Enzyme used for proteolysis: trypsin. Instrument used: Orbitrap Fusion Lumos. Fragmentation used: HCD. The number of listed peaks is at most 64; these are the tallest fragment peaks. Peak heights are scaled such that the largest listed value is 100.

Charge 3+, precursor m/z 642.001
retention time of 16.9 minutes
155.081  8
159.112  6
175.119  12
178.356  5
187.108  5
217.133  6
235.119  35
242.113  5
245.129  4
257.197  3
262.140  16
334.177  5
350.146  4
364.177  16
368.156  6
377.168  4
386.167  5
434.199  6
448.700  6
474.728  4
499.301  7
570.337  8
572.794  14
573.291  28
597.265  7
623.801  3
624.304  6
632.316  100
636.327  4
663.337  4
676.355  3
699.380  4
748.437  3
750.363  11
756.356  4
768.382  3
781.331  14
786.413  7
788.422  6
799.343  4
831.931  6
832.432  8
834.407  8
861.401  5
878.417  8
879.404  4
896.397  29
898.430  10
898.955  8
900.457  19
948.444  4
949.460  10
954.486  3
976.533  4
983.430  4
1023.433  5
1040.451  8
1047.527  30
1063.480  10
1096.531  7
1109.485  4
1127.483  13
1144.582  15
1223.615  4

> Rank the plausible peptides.
#1 KKGVSFTIDC(cam)SKPVDDK | 0.99

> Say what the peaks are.
257.197 -> b2, 262.140 -> y2, 377.168 -> y3, 474.728 -> y8²⁺, 573.291 -> y5, 636.327 -> parent-NH3³⁺, 676.355 -> b12²⁺, 748.437 -> b7, 756.356 -> y13²⁺, 788.422 -> y7, 831.931 -> b15²⁺, 832.432 -> b15²⁺ iso1, 834.407 -> y15²⁺, 948.444 -> y8, 976.533 -> b9, 1063.480 -> y9, 1223.615 -> b11
Probable second peptide in the scan: HPFNSEAPLNR [z=2] - 175.119 -> y1, 235.119 -> b2, 499.301 -> y4, 570.337 -> y5, 699.380 -> y6, 786.413 -> y7, 900.457 -> y8, 1047.527 -> y9, 1144.582 -> y10